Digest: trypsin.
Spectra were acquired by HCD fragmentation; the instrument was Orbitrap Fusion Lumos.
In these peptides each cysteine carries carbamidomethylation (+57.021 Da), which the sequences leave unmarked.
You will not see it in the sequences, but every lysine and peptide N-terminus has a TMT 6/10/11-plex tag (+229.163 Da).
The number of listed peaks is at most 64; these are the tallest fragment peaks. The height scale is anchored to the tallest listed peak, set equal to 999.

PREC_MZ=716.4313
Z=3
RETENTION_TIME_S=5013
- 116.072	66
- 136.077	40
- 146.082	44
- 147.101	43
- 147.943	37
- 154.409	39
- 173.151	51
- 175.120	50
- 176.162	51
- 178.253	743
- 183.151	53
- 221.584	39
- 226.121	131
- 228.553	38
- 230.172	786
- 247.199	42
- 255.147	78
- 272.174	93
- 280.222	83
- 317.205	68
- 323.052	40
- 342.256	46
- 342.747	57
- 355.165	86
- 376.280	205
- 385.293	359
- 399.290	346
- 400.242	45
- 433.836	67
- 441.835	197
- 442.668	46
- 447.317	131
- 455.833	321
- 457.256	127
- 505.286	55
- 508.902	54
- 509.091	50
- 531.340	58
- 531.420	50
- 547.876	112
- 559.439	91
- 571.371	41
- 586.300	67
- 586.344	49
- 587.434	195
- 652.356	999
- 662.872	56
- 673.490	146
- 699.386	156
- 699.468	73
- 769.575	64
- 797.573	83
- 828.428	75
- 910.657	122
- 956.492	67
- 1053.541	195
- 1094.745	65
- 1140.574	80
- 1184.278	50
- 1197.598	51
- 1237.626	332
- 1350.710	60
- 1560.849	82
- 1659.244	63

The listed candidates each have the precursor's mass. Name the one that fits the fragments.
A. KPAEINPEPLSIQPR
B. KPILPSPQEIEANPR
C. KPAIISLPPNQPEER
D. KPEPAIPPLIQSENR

Option B, KPILPSPQEIEANPR.

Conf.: 99%
Interpreted peaks:
230.172 → intact tag
399.290 → b3^2+
1237.626 → y11
455.833 → b4^2+
1053.541 → y9
587.434 → b1
699.386 → y6
447.317 → b4-NH3^2+
457.256 → y4
910.657 → b4
547.876 → b6^2+
272.174 → y2
559.439 → a1
355.165 → internal-PQE
797.573 → b3
1560.849 → y14
1140.574 → y10
255.147 → y2-NH3
828.428 → y7
956.492 → y8
586.300 → y5
1094.745 → b6
769.575 → a3
1350.710 → y12
342.747 → b2^2+
175.120 → y1